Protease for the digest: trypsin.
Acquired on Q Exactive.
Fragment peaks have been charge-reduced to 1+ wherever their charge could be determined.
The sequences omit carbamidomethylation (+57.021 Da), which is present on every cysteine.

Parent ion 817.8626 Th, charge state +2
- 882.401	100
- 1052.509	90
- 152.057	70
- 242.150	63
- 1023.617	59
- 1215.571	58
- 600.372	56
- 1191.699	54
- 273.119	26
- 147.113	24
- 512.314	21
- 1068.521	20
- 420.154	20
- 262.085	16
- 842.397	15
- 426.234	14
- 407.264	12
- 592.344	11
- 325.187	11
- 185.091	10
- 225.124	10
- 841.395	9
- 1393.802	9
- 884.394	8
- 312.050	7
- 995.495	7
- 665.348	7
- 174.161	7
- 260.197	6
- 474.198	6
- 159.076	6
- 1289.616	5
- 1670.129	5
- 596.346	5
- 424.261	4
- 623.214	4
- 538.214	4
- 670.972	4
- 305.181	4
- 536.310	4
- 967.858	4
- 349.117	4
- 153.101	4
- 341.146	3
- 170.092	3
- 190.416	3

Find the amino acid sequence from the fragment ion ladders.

Precursor m/z 817.8626, charge 2+, neutral mass 1633.711 Da.

y series, C-terminal residue first, counted from water plus a proton (19.018):
y1 147.113: +128.095 = K
y2 260.197: +113.084 = L/I
y3 407.264: +147.067 = F
y4 536.310: +129.046 = E
y5 665.348: +129.038 = E
y7 882.401: +217.053 = a gap (could be C(+57.02) + G, in either order)
y8 995.495: +113.094 = L/I
y9 1052.509: +57.014 = G
y10 1215.571: +163.062 = Y
End of the y ladder to MH+: 419.15 = residues not identified by this step

Here is the b series, read from the N-terminus and starting from a proton (1.007):
b2 159.076: +158.069 = a gap (could be A + S, or G + T, in either order)
b3 273.119: +114.043 = N
b4 420.154: +147.035 = M(+15.99)

These steps get as far as [gap 158.069]NM(ox)YGL[gap 217.053]EEFLK, leaving the gaps open. Each L may be isoleucine.

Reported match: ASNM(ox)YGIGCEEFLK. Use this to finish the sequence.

The gap of 158.069 is AS, calculated 158.069.
The gap of 217.053 is GC(cam), calculated 217.052.
Peptide mass: 1633.712 Da (calculated).

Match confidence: secure
Labelled peaks: 147.113 = y1, 260.197 = y2, 407.264 = y3, 536.310 = y4, 665.348 = y5, 882.401 = y7, 995.495 = y8, 1052.509 = y9, 1215.571 = y10, 159.076 = b2, 273.119 = b3, 420.154 = b4, 623.214 = b6-NH3, 262.085 = internal NM(ox), 349.117 = internal SNM(ox)